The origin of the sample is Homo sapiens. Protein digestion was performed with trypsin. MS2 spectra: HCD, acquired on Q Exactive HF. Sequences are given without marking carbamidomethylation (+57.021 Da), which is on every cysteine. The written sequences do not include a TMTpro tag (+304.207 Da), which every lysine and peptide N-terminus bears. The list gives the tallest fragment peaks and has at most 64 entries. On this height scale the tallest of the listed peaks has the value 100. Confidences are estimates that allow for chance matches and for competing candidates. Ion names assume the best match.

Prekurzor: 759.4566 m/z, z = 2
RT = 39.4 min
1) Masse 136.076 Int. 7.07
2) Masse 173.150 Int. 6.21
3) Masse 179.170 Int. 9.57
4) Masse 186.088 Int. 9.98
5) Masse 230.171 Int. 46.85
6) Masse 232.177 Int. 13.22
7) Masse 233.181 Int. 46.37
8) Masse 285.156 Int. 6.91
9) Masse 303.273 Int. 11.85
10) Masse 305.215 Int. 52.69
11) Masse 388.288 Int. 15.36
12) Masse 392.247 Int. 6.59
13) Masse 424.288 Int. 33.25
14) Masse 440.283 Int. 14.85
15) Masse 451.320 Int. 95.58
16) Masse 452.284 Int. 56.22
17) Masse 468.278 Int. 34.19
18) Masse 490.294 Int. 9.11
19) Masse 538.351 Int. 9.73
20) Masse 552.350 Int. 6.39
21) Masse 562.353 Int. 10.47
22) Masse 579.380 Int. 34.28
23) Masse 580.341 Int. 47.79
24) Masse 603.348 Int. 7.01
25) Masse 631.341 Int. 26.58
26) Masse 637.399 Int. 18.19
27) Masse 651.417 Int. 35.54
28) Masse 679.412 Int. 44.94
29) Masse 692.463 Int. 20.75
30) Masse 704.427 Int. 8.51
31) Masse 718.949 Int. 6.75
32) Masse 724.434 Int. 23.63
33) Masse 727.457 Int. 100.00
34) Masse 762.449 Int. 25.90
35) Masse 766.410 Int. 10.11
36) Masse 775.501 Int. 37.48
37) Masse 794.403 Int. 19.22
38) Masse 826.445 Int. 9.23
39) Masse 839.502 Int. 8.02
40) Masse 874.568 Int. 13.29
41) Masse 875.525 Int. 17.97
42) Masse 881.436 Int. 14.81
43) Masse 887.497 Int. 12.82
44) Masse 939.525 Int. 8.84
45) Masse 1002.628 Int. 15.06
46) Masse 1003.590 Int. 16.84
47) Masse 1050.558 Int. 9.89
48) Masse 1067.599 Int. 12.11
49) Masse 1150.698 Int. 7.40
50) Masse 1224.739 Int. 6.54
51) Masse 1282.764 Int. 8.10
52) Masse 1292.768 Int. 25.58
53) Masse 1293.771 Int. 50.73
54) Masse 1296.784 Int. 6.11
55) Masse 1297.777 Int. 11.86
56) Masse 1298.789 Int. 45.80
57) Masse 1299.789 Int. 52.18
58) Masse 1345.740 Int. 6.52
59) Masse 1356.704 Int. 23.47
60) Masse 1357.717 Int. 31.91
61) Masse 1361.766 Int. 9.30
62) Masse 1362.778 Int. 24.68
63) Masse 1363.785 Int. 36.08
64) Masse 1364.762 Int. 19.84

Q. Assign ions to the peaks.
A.
y1 +K: 451.320
y2 +Q: 579.380
y3 +I: 692.463
y4 +M[Oxidation]: 839.502
b1 +F: 452.284
b2 +Q: 580.341
b3 +V: 679.412
b4 +M[Oxidation]: 826.445
b5 +I: 939.525
b6 +Q: 1067.599
y2-17: 562.353
y4-64: 775.501
y5-64: 874.568
y6-64: 1002.628
b4-64: 762.449
b6-64: 1003.590
b6-17: 1050.558
a1: 424.288
a2: 552.350
a3: 651.417
prec-64(2+): 727.457
whole tag: 305.215

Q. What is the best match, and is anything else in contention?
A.
  FQVM[Oxidation]IQK: 0.99

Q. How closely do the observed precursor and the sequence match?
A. Calculation gives m/z 759.4539, hence an error of +3.5 ppm.